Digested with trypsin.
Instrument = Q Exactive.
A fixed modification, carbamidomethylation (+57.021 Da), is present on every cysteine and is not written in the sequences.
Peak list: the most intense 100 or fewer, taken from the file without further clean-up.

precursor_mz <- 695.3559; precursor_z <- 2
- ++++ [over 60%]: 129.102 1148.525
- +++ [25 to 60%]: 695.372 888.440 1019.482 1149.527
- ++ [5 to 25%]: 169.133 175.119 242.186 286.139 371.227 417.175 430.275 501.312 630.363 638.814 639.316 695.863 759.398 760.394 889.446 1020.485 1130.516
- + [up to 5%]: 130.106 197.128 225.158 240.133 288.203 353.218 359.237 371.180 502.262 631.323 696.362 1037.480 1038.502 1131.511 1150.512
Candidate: LKEMEEEAAALR (confident, 99%)
Formula: C58H100N16O21S
Monoisotopic mass: 1388.6970 Da
Mass error: +0.2 ppm
Neutral mass: 1388.697 Da
Stretches of unproven order: none
Peak annotations: y(1) +R 175.119; y(2) +L 288.203; y(3) +A 359.237; y(4) +A 430.275; y(5) +A 501.312; y(6) +E 630.363; y(7) +E 759.398; y(8) +E 888.440; y(9) +M 1019.482; y(10) +E 1148.525; y(11)^2 +K 638.814; b(2) +LK 242.186; b(3) +E 371.227; b(4) +M 502.262; y(10)-H2O 1130.516; b(2)-NH3 225.158; b(3)-H2O 353.218; y(11)^2 iso1 639.316; y(8) iso1 889.446; y(9) iso1 1020.485; y(10)-H2O iso1 1131.511; y(10) iso1 1149.527